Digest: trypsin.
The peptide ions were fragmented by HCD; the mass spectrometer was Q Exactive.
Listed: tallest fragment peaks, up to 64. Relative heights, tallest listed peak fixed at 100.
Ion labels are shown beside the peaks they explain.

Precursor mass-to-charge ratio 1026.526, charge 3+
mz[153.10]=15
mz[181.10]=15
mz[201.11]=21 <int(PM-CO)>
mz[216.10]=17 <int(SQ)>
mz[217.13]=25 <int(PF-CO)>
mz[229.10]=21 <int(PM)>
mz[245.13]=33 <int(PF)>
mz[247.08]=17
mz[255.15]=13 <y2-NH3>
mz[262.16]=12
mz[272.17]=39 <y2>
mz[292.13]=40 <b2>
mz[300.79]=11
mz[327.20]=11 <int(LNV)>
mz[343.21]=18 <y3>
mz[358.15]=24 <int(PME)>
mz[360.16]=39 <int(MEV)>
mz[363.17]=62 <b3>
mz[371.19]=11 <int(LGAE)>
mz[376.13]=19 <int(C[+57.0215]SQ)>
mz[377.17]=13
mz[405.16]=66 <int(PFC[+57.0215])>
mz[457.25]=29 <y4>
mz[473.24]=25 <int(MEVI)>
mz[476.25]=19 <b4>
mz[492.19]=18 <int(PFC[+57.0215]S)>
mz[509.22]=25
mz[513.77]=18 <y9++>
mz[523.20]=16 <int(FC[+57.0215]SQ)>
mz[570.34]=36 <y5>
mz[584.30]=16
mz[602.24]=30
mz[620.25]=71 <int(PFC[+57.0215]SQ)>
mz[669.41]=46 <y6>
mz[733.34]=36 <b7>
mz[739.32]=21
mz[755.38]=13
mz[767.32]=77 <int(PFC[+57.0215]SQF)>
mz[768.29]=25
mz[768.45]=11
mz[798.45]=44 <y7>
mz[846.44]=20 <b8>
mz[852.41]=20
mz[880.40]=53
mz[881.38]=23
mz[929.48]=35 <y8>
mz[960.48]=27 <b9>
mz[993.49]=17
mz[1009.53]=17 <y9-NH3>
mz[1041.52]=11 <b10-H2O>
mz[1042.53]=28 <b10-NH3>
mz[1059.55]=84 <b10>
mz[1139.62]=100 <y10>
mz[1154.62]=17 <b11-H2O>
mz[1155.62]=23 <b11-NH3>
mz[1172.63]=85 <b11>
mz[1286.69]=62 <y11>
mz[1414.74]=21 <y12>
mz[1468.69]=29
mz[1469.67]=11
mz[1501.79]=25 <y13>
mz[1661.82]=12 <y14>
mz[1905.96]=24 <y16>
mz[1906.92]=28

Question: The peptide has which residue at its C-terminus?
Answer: Arginine (R).

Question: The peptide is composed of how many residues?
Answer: 27 residues.

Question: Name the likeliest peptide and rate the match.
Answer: {"YQALGAELNVLPFC[+57.0215]SQFIPMEVINAPR": "99%"}

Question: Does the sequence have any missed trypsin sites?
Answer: No missed sites.

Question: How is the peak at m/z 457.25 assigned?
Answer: Assignment for m/z 457.25: y4, i.e. the last 4 residues (NAPR), charge 1+.

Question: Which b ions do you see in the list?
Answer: b2, b3, b4, b7, b8, b9, b10 and b11.

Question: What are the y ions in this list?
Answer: y2, y3, y4, y5, y6, y7, y8, y9, y10, y11, y12, y13, y14 and y16.